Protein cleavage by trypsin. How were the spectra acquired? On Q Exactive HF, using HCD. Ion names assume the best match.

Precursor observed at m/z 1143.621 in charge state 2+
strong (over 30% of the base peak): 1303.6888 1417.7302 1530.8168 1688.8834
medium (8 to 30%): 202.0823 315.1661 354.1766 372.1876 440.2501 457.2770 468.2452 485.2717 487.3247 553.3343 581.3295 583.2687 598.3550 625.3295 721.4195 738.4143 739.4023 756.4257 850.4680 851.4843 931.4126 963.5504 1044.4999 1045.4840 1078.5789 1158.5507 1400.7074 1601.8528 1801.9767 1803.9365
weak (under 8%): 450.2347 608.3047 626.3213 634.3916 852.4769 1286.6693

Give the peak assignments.
487.3247 (y4); 634.3916 (y5); 721.4195 (y6); 850.4680 (y7); 963.5504 (y8); 1078.5789 (y9); 1303.6888 (y11); 1417.7302 (y12); 1530.8168 (y13); 1601.8528 (y14); 1688.8834 (y15); 1801.9767 (y16); 372.1876 (b4); 485.2717 (b5); 598.3550 (b6); 756.4257 (b8); 1286.6693 (y11-NH3); 1400.7074 (y12-NH3); 354.1766 (b4-H2O); 468.2452 (b5-NH3); 581.3295 (b6-NH3); 738.4143 (b8-H2O); 739.4023 (b8-NH3); 852.4769 (b9-NH3); 457.2770 (a5); 202.0823 (internal-SN); 315.1661 (internal-LSN); 583.2687 (internal-PQDIE)

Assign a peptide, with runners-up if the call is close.
GLSNILSAINPQDIESFNILK
Match confidence: confident
Other candidates: n/a

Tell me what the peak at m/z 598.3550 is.
m/z 598.3550 is identified as b6, representing the first 6 residues (GLSNIL), charge 1+.